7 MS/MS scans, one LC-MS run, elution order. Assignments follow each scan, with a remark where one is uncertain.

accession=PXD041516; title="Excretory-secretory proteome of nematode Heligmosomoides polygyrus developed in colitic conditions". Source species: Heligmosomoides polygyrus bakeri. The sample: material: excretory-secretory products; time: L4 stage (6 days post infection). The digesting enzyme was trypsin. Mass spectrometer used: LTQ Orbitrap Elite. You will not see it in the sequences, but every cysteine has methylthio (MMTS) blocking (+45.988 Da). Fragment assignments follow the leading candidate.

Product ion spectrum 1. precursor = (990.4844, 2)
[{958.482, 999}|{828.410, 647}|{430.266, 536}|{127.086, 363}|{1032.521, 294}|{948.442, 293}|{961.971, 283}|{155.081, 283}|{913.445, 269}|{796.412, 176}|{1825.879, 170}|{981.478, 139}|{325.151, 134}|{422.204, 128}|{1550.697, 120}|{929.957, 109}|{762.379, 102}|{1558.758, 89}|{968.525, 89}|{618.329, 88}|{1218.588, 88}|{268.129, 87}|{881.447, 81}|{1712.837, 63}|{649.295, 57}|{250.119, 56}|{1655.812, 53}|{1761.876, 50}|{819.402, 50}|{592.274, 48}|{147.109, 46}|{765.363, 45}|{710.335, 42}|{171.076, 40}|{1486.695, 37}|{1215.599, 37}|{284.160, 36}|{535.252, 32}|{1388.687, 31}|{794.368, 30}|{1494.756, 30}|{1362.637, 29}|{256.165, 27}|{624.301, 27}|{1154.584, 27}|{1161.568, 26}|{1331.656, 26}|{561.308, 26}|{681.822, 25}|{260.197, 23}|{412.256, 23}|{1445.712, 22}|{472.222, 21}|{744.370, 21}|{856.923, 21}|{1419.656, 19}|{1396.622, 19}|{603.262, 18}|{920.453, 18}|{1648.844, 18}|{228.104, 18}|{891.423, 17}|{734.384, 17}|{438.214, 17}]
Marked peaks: y2 at 260.20 | y4 at 430.27 | y5 at 561.31 | y6 at 618.33 | y7 at 765.36 | y10 at 1032.52 | y11 at 1161.57 | y12 at 1218.59 | y14 at 1388.69 | y15 at 1445.71 | y16 at 1558.76 | y17 at 1655.81 | y17²⁺ at 828.41 | y18 at 1712.84 | y18²⁺ at 856.92 | y19 at 1825.88 | y19²⁺ at 913.45 | y20²⁺ at 961.97 | b2 at 155.08 | b3 at 268.13 | b4 at 325.15 | b5 at 422.20 | b6 at 535.25 | b7 at 592.27 | b8 at 649.30 | b9 at 762.38 | b10 at 819.40 | b11 at 948.44 | b14 at 1215.60 | b15 at 1362.64 | b16 at 1419.66 | b17 at 1550.70 | y4-H2O at 412.26 | y10-CH4SO at 968.53 | y12-CH4SO at 1154.58 | y16-CH4SO at 1494.76 | y17-CH4SO²⁺ at 796.41 | y18-CH4SO at 1648.84 | y19-CH4SO at 1761.88 | y19-CH4SO²⁺ at 881.45 | b3-H2O at 250.12 | b9-H2O at 744.37 | b17-CH4SO at 1486.70 | a2 at 127.09 | a9 at 734.38 | a11 at 920.45 | prec-CH4SO²⁺ at 958.48 | prec-H2O²⁺ at 981.48 | int. P[+15.9949]G at 171.08 | int. P[+15.9949]GL at 284.16 | int. PGLM[+15.9949]G at 472.22 | int. PGLM[+15.9949]GM at 603.26
Assignment: GPP[+15.9949]GPP[+15.9949]GGLGEPGLM[+15.9949]GMP[+15.9949]GLK [leaning, 75%]; alternatively something unlisted [doubtful, 25%]

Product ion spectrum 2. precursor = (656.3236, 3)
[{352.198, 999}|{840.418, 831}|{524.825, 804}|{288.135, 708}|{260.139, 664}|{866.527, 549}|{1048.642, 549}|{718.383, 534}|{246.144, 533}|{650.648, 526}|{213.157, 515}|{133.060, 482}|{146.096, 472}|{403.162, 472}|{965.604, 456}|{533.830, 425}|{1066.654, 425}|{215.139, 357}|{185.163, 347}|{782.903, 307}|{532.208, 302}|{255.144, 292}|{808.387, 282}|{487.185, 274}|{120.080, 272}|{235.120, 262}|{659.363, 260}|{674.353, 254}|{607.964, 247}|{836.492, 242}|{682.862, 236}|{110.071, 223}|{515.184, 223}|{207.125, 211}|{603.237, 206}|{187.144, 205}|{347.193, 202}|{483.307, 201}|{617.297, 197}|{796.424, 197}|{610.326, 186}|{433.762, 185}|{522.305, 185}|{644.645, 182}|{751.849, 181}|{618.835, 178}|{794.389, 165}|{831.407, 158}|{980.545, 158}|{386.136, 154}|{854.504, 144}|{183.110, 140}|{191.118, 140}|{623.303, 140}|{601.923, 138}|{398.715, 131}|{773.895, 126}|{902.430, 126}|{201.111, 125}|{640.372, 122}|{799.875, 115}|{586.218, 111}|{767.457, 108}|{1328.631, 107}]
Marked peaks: y2 at 255.14 | y3 at 352.20 | y5 at 522.31 | y6 at 659.36 | y7 at 796.42 | y7²⁺ at 398.72 | y9 at 980.55 | y11²⁺ at 618.84 | y12²⁺ at 682.86 | y13²⁺ at 718.38 | y14²⁺ at 782.90 | y15²⁺ at 840.42 | b2 at 288.14 | b3 at 403.16 | b4 at 532.21 | b5 at 603.24 | b13²⁺ at 751.85 | b14²⁺ at 808.39 | y11-NH3²⁺ at 610.33 | y12-NH3²⁺ at 674.35 | y14-H2O²⁺ at 773.90 | y15-H2O²⁺ at 831.41 | b3-NH3 at 386.14 | b4-NH3 at 515.18 | b5-NH3 at 586.22 | b14-NH3²⁺ at 799.88 | a1 at 146.10 | a2 at 260.14 | prec-NH3³⁺ at 650.65 | int. PH-CO at 207.13 | int. PH at 235.12 | imm(H) at 110.07 | imm(F) at 120.08
Assignment: [+26.0157]-FNDEAQQQLAHHGLPHV [leaning, 75%]; alternatively something unlisted [doubtful, 25%]

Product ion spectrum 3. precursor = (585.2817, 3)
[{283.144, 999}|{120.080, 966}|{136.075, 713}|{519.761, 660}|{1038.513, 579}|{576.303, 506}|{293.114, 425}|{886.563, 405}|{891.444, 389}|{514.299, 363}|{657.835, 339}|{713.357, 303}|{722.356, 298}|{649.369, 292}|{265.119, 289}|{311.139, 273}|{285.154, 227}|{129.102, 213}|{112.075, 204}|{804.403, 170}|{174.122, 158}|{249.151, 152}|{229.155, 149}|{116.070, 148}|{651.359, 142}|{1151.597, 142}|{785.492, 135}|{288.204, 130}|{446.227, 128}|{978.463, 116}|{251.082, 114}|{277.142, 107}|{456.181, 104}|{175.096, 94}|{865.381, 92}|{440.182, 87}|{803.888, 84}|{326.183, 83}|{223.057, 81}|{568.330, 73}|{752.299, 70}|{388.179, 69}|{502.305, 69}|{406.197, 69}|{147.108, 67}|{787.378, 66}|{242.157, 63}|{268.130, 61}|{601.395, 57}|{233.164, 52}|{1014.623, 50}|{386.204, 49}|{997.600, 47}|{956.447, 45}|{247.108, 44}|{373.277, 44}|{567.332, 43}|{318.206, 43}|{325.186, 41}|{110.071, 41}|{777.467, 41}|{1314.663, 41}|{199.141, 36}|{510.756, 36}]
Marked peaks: y2 at 288.20 | y4 at 514.30 | y5 at 651.36 | y5²⁺ at 326.18 | y7 at 891.44 | y7²⁺ at 446.23 | y8 at 1038.51 | y8²⁺ at 519.76 | y9 at 1151.60 | y9²⁺ at 576.30 | y10 at 1314.66 | y10²⁺ at 657.84 | y11²⁺ at 722.36 | y12²⁺ at 803.89 | b2 at 311.14 | b3 at 440.18 | y8-H2O²⁺ at 510.76 | y11-H2O²⁺ at 713.36 | a2 at 283.14 | int. YE-CO at 265.12 | int. YE at 293.11 | int. EYL at 406.20 | int. YEY at 456.18 | imm(H) at 110.07 | imm(F) at 120.08 | imm(Y) at 136.08
Assignment: FYEYLFSH[+15.9949]HPELR [leaning, 75%]; alternatively something unlisted [doubtful, 25%]

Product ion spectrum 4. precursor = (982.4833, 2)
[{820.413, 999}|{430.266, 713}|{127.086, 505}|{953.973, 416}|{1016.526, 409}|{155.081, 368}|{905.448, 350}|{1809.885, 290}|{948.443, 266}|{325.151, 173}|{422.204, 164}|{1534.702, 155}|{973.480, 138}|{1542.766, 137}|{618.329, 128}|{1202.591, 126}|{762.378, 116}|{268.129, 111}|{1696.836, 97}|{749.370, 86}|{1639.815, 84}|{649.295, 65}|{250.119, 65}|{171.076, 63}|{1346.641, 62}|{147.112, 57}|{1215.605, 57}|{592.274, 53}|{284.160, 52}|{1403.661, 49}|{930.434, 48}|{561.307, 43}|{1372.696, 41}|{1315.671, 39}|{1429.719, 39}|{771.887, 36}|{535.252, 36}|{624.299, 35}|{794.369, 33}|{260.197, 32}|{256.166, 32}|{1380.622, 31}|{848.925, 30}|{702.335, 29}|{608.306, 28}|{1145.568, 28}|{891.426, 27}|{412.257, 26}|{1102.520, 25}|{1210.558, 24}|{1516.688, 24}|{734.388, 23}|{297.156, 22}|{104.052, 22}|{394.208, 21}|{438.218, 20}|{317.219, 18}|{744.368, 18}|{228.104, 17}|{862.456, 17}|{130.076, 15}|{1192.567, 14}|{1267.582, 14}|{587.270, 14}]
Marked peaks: y1 at 147.11 | y2 at 260.20 | y3 at 317.22 | y4 at 430.27 | y5 at 561.31 | y6 at 618.33 | y7 at 749.37 | y8 at 862.46 | y10 at 1016.53 | y11 at 1145.57 | y12 at 1202.59 | y13 at 1315.67 | y14 at 1372.70 | y15 at 1429.72 | y16 at 1542.77 | y16²⁺ at 771.89 | y17 at 1639.82 | y17²⁺ at 820.41 | y18 at 1696.84 | y18²⁺ at 848.93 | y19 at 1809.89 | y19²⁺ at 905.45 | y20²⁺ at 953.97 | b2 at 155.08 | b3 at 268.13 | b4 at 325.15 | b5 at 422.20 | b6 at 535.25 | b7 at 592.27 | b8 at 649.30 | b9 at 762.38 | b11 at 948.44 | b13 at 1102.52 | b14 at 1215.61 | b15 at 1346.64 | b16 at 1403.66 | b17 at 1534.70 | y4-H2O at 412.26 | b3-H2O at 250.12 | b9-H2O at 744.37 | b11-H2O at 930.43 | b17-H2O at 1516.69 | a2 at 127.09 | a4 at 297.16 | a5 at 394.21 | a9 at 734.39 | prec-H2O²⁺ at 973.48 | int. P[+15.9949]G at 171.08 | int. P[+15.9949]GL at 284.16 | int. PGLMGM at 587.27 | imm(M) at 104.05
Assignment: GPP[+15.9949]GPP[+15.9949]GGLGEPGLMGMP[+15.9949]GLK [fairly confident, 90%]
Chemical formula: C85H138N22O27S2
Protein match: Col_cuticle_N domain-containing protein (HPBE_LOCUS18770, A0A183G9X5)
Residues: 164-184
Taxon: Heligmosomoides polygyrus
Order taken from the database: P12-G13

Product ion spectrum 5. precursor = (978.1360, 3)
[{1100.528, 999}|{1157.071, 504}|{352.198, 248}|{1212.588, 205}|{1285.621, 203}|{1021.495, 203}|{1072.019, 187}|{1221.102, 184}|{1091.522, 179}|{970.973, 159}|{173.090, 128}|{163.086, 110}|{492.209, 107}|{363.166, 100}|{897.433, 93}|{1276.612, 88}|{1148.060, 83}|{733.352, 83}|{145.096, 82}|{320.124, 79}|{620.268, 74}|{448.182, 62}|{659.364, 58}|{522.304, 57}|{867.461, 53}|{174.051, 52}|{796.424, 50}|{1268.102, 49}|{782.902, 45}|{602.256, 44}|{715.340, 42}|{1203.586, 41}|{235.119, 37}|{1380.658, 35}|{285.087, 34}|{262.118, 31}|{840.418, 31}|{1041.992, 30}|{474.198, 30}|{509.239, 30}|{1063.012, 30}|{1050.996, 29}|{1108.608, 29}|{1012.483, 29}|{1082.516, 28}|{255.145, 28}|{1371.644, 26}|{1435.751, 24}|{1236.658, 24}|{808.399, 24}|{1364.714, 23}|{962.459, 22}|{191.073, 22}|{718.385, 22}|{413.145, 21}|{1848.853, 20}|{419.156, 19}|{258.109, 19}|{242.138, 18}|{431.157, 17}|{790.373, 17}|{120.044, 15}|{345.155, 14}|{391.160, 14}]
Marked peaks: y2 at 255.15 | y3 at 352.20 | y5 at 522.30 | y6 at 659.36 | y7 at 796.42 | y8 at 867.46 | y10 at 1108.61 | y11 at 1236.66 | y12 at 1364.71 | y13 at 1435.75 | y13²⁺ at 718.39 | y14²⁺ at 782.90 | y15²⁺ at 840.42 | y16²⁺ at 897.43 | y17²⁺ at 970.97 | y18²⁺ at 1021.50 | y19²⁺ at 1072.02 | y20²⁺ at 1100.53 | y21²⁺ at 1157.07 | y22²⁺ at 1221.10 | y23²⁺ at 1285.62 | y24²⁺ at 1380.66 | b2 at 173.09 | b3 at 363.17 | b4 at 492.21 | b5 at 620.27 | b6 at 733.35 | b7 at 790.37 | y17-NH3²⁺ at 962.46 | y18-H2O²⁺ at 1012.48 | y19-H2O²⁺ at 1063.01 | y20-H2O²⁺ at 1091.52 | y21-H2O²⁺ at 1148.06 | y22-NH3²⁺ at 1212.59 | y23-H2O²⁺ at 1276.61 | y24-H2O²⁺ at 1371.64 | b3-H2O at 345.16 | b4-H2O at 474.20 | b5-H2O at 602.26 | b6-H2O at 715.34 | a2 at 145.10 | int. PH at 235.12 | int. EQ at 258.11 | int. AW[+3.9949] at 262.12 | int. W[+3.9949]E at 320.12 | int. AW[+3.9949]E at 391.16 | int. W[+3.9949]EQ at 448.18
Assignment: TAW[+3.9949]EQLGTTFNDEAQQQLAHHGLPHV [fairly confident, 90%]
Chemical formula: C128H190N38O42
Protein match: GLOBIN domain-containing protein (HPBE_LOCUS8958, A0A183FNA3)
Residues: 151-176
Taxon: Heligmosomoides polygyrus
Order taken from the database: T1-A2, Q17-L18, G22-L23, H25-V26

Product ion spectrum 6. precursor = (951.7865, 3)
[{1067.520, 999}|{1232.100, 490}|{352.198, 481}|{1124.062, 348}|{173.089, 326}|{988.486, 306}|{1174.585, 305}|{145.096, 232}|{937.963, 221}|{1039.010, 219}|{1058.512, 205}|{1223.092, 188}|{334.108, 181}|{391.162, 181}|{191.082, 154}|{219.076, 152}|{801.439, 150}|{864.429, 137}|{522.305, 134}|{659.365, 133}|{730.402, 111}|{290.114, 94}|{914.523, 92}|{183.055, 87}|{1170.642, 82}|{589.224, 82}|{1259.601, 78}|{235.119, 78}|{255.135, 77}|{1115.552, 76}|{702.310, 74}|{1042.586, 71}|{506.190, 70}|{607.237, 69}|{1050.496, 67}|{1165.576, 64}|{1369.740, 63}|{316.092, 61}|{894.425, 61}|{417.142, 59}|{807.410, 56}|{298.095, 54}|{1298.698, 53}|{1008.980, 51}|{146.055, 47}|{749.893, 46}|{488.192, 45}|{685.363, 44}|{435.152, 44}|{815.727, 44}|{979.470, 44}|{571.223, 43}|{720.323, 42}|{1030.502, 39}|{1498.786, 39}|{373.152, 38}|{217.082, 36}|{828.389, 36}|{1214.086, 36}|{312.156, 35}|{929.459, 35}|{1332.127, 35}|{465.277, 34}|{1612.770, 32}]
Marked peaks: y3 at 352.20 | y5 at 522.31 | y6 at 659.37 | y7 at 730.40 | y8 at 801.44 | y9 at 914.52 | y10 at 1042.59 | y11 at 1170.64 | y12 at 1298.70 | y13 at 1369.74 | y14 at 1498.79 | y14²⁺ at 749.89 | y15²⁺ at 807.41 | y16²⁺ at 864.43 | y17²⁺ at 937.96 | y18²⁺ at 988.49 | y19²⁺ at 1039.01 | y20²⁺ at 1067.52 | y21²⁺ at 1124.06 | y22²⁺ at 1174.59 | y23²⁺ at 1232.10 | y24³⁺ at 894.43 | b3 at 391.16 | b4 at 506.19 | b5 at 607.24 | b6 at 720.32 | y17-NH3²⁺ at 929.46 | y19-NH3²⁺ at 1030.50 | y20-H2O²⁺ at 1058.51 | y21-NH3²⁺ at 1115.55 | y22-H2O²⁺ at 1165.58 | y23-H2O²⁺ at 1223.09 | y24-H2O²⁺ at 1332.13 | b3-H2O at 373.15 | b5-H2O at 589.22 | b6-H2O at 702.31 | a2 at 145.10 | int. DT at 217.08 | int. PH at 235.12 | int. AW[+31.9898] at 290.11 | int. W[+31.9898]DT-H2O at 417.14 | int. W[+31.9898]DT at 435.15
Assignment: TAW[+31.9898]DTLGTTFNDEAQQQLAAHGLPHV [fairly confident, 90%]
Chemical formula: C124H185N35O43
Order taken from the database: T1-A2, G22-L23, P24-V26

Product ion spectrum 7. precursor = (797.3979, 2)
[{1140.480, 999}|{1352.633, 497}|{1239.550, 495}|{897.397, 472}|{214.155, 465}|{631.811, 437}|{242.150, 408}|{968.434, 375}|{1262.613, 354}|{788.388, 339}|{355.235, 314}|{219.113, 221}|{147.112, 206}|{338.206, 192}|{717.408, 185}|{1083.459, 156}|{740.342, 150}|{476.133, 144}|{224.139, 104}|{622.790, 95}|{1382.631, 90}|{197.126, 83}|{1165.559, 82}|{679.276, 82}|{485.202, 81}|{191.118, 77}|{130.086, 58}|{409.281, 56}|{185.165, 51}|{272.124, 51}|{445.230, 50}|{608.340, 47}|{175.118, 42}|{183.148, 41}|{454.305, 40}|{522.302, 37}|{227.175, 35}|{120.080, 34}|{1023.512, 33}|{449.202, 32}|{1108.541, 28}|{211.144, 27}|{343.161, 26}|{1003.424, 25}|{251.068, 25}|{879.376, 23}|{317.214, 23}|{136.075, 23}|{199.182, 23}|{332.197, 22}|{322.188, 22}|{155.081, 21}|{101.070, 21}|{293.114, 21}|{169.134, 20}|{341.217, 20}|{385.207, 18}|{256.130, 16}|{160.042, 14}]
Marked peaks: y1 at 175.12 | y2 at 322.19 | y3 at 485.20 | y7 at 897.40 | y7²⁺ at 449.20 | y8 at 968.43 | y9 at 1083.46 | y10 at 1140.48 | y11 at 1239.55 | y12 at 1352.63 | b2 at 242.15 | b3 at 355.24 | b4 at 454.31 | y7-H2O at 879.38 | b2-H2O at 224.14 | b3-NH3 at 338.21 | b6-H2O at 608.34 | a1 at 101.07 | a2 at 214.16 | prec-H2O²⁺ at 788.39 | imm(F) at 120.08
Assignment: QILVGDAPSLDM[+31.9898]FR [fairly confident, 90%]
Chemical formula: C69H112N18O23S
Order taken from the database: Q1-I2, P8-D11